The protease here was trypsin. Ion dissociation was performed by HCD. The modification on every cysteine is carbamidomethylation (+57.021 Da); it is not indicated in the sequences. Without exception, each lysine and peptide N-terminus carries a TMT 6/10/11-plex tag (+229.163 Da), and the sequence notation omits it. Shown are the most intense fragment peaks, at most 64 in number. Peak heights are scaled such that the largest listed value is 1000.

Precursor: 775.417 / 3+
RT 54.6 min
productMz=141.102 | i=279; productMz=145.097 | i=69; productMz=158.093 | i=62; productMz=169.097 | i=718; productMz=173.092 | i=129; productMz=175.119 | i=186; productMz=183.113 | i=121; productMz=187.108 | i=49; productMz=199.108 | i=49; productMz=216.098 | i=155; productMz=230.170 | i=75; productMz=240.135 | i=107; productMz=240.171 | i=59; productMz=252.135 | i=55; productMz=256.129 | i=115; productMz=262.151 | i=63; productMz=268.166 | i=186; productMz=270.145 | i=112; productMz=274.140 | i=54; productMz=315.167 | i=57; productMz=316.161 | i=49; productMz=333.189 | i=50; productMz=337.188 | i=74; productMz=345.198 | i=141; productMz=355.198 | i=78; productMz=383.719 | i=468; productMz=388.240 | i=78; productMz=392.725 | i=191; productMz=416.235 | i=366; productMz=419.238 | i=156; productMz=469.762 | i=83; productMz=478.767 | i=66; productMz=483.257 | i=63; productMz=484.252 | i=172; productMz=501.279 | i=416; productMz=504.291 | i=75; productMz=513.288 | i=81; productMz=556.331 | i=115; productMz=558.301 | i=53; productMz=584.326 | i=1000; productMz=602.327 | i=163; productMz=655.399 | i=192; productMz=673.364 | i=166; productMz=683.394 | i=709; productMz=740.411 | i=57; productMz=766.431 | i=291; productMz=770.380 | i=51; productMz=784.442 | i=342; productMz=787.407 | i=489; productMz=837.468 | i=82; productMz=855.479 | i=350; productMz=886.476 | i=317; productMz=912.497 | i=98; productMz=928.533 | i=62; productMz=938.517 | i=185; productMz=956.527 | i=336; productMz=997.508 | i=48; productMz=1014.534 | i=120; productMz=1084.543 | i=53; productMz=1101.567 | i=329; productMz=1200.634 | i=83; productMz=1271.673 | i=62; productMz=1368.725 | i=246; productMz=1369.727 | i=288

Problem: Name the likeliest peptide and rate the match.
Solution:
- DAPAVTATPAVSQVNATPAASR - 0.99

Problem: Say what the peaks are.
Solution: 141.102 (internal-AP-28), 145.097 (internal-TA-28), 158.093 (y1-17), 169.097 (internal-AP), 173.092 (internal-TA), 175.119 (y1), 187.108 (internal-VS), 199.108 (internal-TP), 216.098 (internal-SQ), 230.170 (intact tag), 240.135 (internal-APA), 252.135 (internal-ATP-18), 256.129 (internal-TAT-18), 262.151 (y2), 268.166 (internal-PAV), 270.145 (internal-ATP), 274.140 (internal-TAT), 315.167 (internal-VSQ), 316.161 (y3-17), 333.189 (y3), 337.188 (y7^2), 345.198 (b1), 355.198 (internal-PAVS), 388.240 (a2), 416.235 (b2), 483.257 (internal-PAVSQ), 484.252 (y5-17), 501.279 (y5), 513.288 (b3), 556.331 (a4), 584.326 (b4), 602.327 (y6), 655.399 (a5), 673.364 (y7), 683.394 (b5), 766.431 (b6-18), 770.380 (y8-17), 784.442 (b6), 787.407 (y8), 837.468 (b7-18), 855.479 (b7), 886.476 (y9), 928.533 (a8), 938.517 (b8-18), 956.527 (b8), 997.508 (y10-17), 1014.534 (y10), 1084.543 (y11-17), 1101.567 (y11), 1200.634 (y12), 1271.673 (y13), 1368.725 (y14), 1369.727 (y14 isotope)

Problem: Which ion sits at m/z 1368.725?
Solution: At m/z 1368.725 the ion is y14, which denotes the last 14 residues (PAVSQVNATPAASR), charge 1+.

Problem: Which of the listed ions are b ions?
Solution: b1, b2, b3, b4, b5, b6, b7 and b8.